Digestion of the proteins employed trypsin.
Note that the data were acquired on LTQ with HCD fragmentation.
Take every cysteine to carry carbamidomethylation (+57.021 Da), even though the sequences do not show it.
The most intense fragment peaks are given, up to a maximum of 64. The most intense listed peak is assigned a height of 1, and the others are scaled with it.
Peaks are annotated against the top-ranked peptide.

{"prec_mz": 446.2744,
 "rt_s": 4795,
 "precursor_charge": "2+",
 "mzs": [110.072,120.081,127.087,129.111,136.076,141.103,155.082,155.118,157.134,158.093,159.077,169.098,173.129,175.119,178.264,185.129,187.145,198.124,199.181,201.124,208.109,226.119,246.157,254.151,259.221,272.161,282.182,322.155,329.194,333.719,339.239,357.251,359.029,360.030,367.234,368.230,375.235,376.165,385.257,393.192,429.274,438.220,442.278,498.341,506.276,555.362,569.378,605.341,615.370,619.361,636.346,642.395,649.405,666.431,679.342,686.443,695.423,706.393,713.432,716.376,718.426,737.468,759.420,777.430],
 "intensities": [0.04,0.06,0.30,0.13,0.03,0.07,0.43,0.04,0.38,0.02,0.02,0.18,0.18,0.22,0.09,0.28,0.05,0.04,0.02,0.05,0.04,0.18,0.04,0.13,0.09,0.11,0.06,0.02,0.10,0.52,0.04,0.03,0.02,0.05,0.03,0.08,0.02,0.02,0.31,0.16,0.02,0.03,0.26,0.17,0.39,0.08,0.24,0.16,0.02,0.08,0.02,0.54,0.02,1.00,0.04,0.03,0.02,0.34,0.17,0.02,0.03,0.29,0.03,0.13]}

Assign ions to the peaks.
127.087 = a2, 141.103 = int(PA-CO), 155.082 = b2, 157.134 = int(AI-CO), 158.093 = y1-NH3, 169.098 = int(PA), 175.119 = y1, 185.129 = int(AI), 198.124 = a3, 208.109 = b3-H2O, 226.119 = b3, 282.182 = int(PAI), 333.719 = y6++, 368.230 = y3-NH3, 385.257 = y3, 498.341 = y4, 569.378 = y5, 649.405 = y6-NH3, 666.431 = y6, 737.468 = y7

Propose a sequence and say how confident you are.
GPAPAIPLR (confidence 99%)

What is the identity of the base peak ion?
The peak at m/z 666.431 is assigned to y6, which represents the last 6 residues (PAIPLR), charge 1+.

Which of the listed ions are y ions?
y1, y3, y4, y5, y6 and y7.

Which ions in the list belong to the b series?
b2 and b3.